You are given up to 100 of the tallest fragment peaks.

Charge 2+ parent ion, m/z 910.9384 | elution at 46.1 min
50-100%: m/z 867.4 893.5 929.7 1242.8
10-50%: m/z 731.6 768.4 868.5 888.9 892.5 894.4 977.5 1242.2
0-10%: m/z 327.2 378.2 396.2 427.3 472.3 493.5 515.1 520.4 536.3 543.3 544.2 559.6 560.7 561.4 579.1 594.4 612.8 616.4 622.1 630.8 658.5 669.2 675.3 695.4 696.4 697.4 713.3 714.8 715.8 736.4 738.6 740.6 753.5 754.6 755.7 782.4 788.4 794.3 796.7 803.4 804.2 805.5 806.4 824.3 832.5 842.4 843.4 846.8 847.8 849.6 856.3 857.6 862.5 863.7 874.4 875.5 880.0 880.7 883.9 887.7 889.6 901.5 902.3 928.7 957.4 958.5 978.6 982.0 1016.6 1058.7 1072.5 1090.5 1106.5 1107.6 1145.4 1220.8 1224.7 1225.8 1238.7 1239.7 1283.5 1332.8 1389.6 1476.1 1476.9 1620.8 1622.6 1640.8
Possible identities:
1) EQSSFPSEPTPNPELR[+6.0201] | very strong, 99%
Error: -3.4 ppm; Explained intensity: 27%; Protein: Cdc42 effector protein 1 (Cdc42ep1, Q91W92)
Fragment assignments:
- 327.2: b3-18
- 520.4: y4
- 561.4: b5-18
- 658.5: b6-18
- 731.6: y6
- 832.5: y7
- 874.4: b8-18
- 892.5: b8
- 929.7: y8
- 1058.7: y9
- 1090.5: b10
- 1224.7: y11-18
- 1242.8: y11
- 1476.9: y13
- 1640.8: b15

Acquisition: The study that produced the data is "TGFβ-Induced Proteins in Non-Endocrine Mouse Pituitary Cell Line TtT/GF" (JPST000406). Source organism: Mus musculus. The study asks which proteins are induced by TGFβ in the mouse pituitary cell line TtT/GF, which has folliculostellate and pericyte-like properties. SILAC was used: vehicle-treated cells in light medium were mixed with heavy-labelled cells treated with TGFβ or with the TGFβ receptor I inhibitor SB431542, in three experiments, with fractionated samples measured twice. Digestion of the proteins employed trypsin. The instrument used was LTQ Orbitrap. Fragment masses are of low resolution, good to about 0.5 m/z.